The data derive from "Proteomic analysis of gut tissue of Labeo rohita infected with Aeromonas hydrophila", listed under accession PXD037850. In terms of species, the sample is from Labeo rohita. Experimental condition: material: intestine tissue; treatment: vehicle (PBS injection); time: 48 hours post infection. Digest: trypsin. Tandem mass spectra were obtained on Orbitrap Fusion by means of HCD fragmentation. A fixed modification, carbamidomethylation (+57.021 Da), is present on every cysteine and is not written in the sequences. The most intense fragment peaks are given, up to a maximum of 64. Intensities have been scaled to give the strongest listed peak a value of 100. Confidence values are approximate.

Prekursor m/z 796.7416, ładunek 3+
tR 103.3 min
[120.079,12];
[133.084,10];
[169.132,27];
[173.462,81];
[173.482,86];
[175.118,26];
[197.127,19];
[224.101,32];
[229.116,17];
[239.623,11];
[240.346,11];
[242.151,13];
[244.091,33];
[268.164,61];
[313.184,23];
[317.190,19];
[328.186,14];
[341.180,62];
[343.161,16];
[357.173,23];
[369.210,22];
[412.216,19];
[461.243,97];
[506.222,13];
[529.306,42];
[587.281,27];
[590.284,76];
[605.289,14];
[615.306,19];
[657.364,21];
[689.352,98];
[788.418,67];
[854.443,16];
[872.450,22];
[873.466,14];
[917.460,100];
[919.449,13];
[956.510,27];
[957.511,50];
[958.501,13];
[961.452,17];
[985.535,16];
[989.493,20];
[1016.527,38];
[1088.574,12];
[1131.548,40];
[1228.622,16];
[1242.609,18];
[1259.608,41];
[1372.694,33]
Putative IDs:
1. [Carbamyl]-TPVAPSFSSVIQDVEVVEGSAAR | 90%
Error: +2.6 ppm | Matched intensity: 63% | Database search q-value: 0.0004 | Species: Labeo rohita | Precursor neutral mass: 2387.203 Da | Order not shown by the fragments: T1-V3, P5-V10, G19-S20
Labelled peaks: Imm-F (120.079), int(PV-CO) (169.132), y1 (175.118), int(PV) (197.127), b2-H2O (224.101), int(VE) (229.116), int(QD) (244.091), int(PVA) (268.164), a3 (313.184), y3 (317.190), int(VEV) (328.186), b3 (341.180), int(QDV) (343.161), int(IQD) (357.173), b4 (412.216), y5 (461.243), int(PSFSS) (506.222), y6 (590.284), int(PSFSSV) (605.289), y7 (689.352), y8 (788.418), y9 (917.460), y10 (1016.527), y11 (1131.548), y12 (1259.608), y13 (1372.694)